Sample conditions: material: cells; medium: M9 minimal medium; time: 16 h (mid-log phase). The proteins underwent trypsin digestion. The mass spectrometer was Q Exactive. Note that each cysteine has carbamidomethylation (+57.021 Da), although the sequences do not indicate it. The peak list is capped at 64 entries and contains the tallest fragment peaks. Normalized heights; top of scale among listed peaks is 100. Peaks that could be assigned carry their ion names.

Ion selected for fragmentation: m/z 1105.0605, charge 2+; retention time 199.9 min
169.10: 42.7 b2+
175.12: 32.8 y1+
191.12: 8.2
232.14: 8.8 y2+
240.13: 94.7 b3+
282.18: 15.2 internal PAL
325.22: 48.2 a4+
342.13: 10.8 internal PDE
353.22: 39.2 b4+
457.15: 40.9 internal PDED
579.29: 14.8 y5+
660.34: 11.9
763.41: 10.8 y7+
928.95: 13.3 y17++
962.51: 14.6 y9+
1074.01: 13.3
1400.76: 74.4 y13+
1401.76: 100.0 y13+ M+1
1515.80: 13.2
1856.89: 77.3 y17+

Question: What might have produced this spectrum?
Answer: APALPDEDPLEVAQALFAEGR
Confidence: 99%

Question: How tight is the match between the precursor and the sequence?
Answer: Calculated m/z 1105.0604 implies an error of +0.1 ppm.

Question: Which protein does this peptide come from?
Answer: Thioredoxin (PA4061, Q9HWW7), residues 114 to 134.

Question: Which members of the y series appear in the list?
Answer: y1, y2, y5, y7, y9, y13 and y17.

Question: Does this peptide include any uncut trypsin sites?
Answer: Missed cleavages: none.